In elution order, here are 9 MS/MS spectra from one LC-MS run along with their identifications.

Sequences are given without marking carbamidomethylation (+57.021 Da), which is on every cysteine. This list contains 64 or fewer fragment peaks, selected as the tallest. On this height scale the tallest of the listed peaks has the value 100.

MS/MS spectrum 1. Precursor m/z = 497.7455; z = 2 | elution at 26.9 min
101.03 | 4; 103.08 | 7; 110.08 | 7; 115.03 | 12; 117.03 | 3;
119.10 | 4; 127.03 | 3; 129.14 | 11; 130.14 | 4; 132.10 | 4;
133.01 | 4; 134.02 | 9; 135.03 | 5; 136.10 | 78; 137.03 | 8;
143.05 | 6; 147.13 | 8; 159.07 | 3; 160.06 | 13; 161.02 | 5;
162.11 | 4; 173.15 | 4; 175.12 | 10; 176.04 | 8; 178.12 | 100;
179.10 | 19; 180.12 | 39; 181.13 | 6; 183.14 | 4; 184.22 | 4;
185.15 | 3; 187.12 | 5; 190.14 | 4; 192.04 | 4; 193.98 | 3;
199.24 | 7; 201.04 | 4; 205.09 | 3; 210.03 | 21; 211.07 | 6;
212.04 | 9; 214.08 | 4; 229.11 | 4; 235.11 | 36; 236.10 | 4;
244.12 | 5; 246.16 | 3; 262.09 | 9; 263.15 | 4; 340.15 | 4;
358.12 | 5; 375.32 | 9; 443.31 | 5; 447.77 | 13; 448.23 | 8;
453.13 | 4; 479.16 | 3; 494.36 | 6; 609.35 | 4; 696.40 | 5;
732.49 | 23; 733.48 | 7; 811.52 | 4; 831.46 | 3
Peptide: YVGGGGELDK
Estimated probability: 99%
PTMs: none
Share of listed intensity explained: 15%
Stretches of unproven order: G3-E7
Fragment matches:
129.14 y1-H2O
147.13 y1
235.11 a2
262.09 y2
375.32 y3
732.49 y8
831.46 y9

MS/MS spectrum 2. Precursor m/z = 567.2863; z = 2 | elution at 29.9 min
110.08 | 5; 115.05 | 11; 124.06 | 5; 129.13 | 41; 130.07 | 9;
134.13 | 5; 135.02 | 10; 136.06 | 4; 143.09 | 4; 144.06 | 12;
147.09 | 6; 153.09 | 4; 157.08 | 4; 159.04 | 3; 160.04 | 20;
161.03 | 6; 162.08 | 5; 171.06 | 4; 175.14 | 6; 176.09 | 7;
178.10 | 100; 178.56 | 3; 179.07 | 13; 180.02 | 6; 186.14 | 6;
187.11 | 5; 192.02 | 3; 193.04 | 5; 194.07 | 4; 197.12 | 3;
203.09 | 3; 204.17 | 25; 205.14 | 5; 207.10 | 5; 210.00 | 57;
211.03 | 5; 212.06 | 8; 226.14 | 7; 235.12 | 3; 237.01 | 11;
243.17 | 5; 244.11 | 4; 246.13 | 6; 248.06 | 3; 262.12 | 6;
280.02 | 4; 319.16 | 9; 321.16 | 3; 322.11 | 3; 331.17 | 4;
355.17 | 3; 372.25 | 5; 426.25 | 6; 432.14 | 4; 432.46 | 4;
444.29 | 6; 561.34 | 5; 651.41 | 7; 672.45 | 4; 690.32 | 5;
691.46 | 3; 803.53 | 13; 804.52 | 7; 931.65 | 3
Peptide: SDKLEELDGK
Estimated probability: 90%
PTMs: none
Share of listed intensity explained: 24%
Stretches of unproven order: S1-D2, E6-L7
Fragment matches:
129.13 y1-H2O
147.09 y1
175.14 a2
203.09 b2
204.17 y2
319.16 y3
331.17 b3
426.25 b4-H2O
444.29 b4
561.34 y5
690.32 y6
691.46 y6 isotope
803.53 y7
804.52 y7 isotope

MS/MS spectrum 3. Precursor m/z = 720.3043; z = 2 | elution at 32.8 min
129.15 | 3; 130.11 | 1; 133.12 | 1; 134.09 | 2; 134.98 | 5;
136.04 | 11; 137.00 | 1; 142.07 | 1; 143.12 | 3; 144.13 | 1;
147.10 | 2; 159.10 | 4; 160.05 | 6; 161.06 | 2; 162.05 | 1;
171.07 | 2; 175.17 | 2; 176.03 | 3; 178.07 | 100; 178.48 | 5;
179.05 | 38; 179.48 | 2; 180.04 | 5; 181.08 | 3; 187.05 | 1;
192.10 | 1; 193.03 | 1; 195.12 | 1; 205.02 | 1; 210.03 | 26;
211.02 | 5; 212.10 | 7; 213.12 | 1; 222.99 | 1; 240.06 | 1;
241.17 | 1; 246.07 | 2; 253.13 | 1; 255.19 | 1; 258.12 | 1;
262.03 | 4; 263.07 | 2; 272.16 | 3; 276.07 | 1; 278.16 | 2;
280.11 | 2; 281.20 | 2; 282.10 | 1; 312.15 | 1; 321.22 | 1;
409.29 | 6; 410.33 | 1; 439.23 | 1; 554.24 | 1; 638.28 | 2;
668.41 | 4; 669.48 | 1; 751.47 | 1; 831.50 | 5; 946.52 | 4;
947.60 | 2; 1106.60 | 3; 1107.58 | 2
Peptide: GLYCDYSGDHPR
Estimated probability: 90%
PTMs: only the fixed ones
Share of listed intensity explained: 15%
Stretches of unproven order: G1-Y3, S7-D9
Fragment matches:
136.04 imm. Y
143.12 a2
175.17 y1
272.16 y2
409.29 y3
410.33 y3 isotope
668.41 y6
669.48 y6 isotope
831.50 y7
946.52 y8
947.60 y8 isotope
1106.60 y9
1107.58 y9 isotope

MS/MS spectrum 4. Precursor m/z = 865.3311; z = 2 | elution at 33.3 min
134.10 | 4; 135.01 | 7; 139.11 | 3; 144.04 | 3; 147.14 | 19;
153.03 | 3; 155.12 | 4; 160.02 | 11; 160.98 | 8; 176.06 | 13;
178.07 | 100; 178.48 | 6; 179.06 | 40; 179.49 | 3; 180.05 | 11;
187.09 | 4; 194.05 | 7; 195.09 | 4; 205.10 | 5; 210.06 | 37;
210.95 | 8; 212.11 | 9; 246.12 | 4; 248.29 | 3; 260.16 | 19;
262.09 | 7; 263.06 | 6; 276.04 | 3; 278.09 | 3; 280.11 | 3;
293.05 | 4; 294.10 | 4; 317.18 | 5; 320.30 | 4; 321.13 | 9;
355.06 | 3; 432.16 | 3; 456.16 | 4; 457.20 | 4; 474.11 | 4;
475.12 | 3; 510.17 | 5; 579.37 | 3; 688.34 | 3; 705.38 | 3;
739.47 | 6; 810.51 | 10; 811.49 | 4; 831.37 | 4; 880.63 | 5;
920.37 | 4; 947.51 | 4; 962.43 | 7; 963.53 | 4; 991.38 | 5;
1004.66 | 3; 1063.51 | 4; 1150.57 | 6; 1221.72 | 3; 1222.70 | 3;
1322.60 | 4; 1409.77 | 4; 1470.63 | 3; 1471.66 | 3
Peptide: CCSTGCGHACFGDIK
Estimated probability: 99%
PTMs: only the fixed ones
Share of listed intensity explained: 23%
Stretches of unproven order: G5-C6, G12-D13
Fragment matches:
147.14 y1
260.16 y2
293.05 a2
321.13 b2
432.16 y4
579.37 y5
705.38 y13²⁺
739.47 y6
810.51 y7
811.49 y7 isotope
920.37 b8
947.51 y8
991.38 b9
1004.66 y9
1221.72 y11
1322.60 y12
1409.77 y13
1470.63 b13
1471.66 b13 isotope

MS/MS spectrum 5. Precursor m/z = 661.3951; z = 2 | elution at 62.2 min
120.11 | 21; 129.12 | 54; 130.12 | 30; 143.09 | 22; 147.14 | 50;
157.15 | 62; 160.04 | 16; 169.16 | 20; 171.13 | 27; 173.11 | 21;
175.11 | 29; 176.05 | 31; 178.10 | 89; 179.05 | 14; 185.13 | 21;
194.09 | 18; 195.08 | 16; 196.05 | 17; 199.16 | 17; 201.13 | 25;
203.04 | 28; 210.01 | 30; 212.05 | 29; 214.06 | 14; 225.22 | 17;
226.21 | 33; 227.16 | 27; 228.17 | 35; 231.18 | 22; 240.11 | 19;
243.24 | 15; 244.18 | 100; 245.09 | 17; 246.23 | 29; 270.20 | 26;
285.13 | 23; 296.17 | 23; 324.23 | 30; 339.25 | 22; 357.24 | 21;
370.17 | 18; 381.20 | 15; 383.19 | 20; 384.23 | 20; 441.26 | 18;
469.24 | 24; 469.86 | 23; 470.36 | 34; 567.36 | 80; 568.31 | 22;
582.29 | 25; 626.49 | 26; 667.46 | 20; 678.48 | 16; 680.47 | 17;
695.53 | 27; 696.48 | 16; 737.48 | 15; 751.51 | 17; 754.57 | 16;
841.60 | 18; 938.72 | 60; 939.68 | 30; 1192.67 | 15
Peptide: VGLNPSQGVLLPK
Estimated probability: 99%
PTMs: none
Share of listed intensity explained: 36%
Stretches of unproven order: V1-G2, G8-V9
Fragment matches:
129.12 a2
147.14 y1
157.15 b2
226.21 y2-H2O
244.18 y2
270.20 b3
339.25 y3-H2O
357.24 y3
384.23 b4
469.86 y9²⁺
470.36 y4
626.49 y6
678.48 b7-H2O
737.48 y7-NH3
754.57 y7
841.60 y8
938.72 y9
939.68 y9 isotope

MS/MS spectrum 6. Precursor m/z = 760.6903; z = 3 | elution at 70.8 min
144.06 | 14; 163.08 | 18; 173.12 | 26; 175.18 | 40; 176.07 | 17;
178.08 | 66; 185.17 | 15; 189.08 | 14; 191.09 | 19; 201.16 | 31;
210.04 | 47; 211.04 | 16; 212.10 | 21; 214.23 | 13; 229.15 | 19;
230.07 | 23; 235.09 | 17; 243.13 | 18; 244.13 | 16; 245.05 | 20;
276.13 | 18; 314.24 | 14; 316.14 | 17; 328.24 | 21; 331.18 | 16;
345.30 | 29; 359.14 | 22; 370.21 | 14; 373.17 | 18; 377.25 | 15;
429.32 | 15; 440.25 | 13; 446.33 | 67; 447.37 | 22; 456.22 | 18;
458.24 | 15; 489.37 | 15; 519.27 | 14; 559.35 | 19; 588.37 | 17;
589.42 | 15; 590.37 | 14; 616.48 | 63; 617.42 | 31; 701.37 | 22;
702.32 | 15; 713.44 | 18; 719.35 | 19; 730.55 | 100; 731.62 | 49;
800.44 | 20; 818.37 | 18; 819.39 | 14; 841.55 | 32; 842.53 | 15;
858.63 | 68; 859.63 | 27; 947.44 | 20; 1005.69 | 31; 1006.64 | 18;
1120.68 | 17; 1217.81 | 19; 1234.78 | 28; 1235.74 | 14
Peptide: MGSGADEAVEVNDFQNGITGIR
Estimated probability: 99%
PTMs: none
Share of listed intensity explained: 56%
Stretches of unproven order: M1-G2, G4-D6, E7-A8, G20-I21
Fragment matches:
175.18 y1
189.08 b2
276.13 b3
328.24 y3-NH3
345.30 y3
429.32 y4-NH3
446.33 y4
447.37 y4 isotope
519.27 b6
559.35 y5
616.48 y6
617.42 y6 isotope
701.37 b8-H2O
713.44 y7-NH3
719.35 b8
730.55 y7
731.62 y7 isotope
800.44 b9-H2O
818.37 b9
841.55 y8-NH3
842.53 y8-NH3 isotope
858.63 y8
859.63 y8 isotope
947.44 b10
1005.69 y9
1006.64 y9 isotope
1120.68 y10
1234.78 y11
1235.74 y11 isotope

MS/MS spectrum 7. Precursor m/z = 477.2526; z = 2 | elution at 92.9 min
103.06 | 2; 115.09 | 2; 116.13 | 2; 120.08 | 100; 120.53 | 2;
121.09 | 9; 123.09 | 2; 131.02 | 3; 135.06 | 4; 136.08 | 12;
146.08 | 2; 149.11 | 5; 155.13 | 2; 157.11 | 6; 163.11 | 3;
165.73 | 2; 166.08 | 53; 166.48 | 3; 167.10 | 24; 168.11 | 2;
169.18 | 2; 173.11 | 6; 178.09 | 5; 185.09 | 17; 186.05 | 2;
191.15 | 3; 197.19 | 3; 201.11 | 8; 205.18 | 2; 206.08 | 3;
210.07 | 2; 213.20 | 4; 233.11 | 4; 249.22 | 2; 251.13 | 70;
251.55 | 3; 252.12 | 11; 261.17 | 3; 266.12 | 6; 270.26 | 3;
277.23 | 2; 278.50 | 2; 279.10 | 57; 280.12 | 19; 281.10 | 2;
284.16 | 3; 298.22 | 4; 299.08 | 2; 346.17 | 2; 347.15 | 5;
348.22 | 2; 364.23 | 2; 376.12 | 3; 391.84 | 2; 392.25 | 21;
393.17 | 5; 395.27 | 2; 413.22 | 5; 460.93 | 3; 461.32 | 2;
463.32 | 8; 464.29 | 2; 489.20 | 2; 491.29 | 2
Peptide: DYIVPSLF
Estimated probability: 85%
Other possibilities: anything else - 15%
PTMs: none
Share of listed intensity explained: 60%
Stretches of unproven order: D1-I3, P5-L7
Fragment matches:
120.08 imm. F
136.08 imm. Y
166.08 y1
251.13 a2
279.10 b2 or y2
364.23 a3
392.25 b3
393.17 b3 isotope
463.32 y4
464.29 y4 isotope
491.29 b4

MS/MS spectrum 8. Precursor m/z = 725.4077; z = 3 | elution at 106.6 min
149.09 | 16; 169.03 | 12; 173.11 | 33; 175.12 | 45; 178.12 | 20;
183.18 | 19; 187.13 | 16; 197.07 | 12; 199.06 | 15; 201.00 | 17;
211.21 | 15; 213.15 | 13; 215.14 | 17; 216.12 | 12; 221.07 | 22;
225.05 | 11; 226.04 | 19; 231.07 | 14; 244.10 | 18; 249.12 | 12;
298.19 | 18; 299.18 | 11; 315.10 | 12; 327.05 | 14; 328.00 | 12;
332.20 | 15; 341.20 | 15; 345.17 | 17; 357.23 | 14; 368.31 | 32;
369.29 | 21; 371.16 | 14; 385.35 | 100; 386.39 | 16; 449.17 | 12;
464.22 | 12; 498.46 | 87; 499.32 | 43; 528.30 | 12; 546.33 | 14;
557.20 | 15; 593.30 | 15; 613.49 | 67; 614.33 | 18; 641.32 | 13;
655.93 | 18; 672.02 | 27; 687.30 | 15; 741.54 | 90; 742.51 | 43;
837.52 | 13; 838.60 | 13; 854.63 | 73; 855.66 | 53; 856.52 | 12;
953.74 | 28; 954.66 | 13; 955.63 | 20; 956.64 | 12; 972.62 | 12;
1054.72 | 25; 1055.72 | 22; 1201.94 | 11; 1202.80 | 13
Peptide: VTNETLTLTFTVLQDIPIR
Estimated probability: 99%
PTMs: none
Share of listed intensity explained: 50%
Stretches of unproven order: V1-T9, P17-I18
Fragment matches:
173.11 a2
175.12 y1
183.18 b2-H2O
368.31 y3-NH3
385.35 y3
386.39 y3 isotope
498.46 y4
528.30 b5-NH3 or y9²⁺
613.49 y5
614.33 y5 isotope
741.54 y6
742.51 y6 isotope
854.63 y7
953.74 y8
954.66 y8 isotope
955.63 b9-H2O
956.64 b9-H2O isotope
1054.72 y9
1201.94 y10

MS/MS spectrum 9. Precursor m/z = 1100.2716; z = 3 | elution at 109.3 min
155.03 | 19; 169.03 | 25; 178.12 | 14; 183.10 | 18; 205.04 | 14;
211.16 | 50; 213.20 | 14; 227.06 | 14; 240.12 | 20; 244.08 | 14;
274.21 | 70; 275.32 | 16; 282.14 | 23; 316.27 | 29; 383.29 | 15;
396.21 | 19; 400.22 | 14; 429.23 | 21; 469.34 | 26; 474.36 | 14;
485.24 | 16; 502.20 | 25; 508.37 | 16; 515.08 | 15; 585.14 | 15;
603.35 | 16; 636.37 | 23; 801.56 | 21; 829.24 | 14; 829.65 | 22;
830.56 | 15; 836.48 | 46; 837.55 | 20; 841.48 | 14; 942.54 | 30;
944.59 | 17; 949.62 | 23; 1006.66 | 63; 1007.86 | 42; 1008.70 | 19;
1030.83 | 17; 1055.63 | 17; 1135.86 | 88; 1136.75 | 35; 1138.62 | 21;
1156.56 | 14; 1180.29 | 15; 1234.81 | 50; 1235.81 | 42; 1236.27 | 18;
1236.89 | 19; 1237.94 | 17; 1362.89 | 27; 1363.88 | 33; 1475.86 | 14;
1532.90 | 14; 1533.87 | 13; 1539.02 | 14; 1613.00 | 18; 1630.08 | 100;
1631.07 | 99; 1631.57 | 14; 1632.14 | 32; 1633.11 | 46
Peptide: LPAFGETLLLELEKDPGLQVEGLTVQYLGR
Estimated probability: 99%
PTMs: none
Share of listed intensity explained: 52%
Stretches of unproven order: L1-P2, G5-L8, E11-D15, T24-V25, Y27-R30
Fragment matches:
183.10 a2
211.16 b2
282.14 b3
429.23 b4
508.37 y4
636.37 y5
801.56 a8
829.65 b8
830.56 b8 isotope
836.48 y7
837.55 y7 isotope
942.54 b9
949.62 y8
1006.66 y9
1007.86 y9 isotope
1055.63 b10
1135.86 y10
1136.75 y10 isotope
1234.81 y11
1362.89 y12
1475.86 y13
1532.90 y14
1533.87 y14 isotope
1630.08 y15
1631.07 y15 isotope

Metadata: The enzyme used for digestion was trypsin. Tandem mass spectra were obtained by HCD. Fragment masses are of low resolution, good to about 0.5 m/z.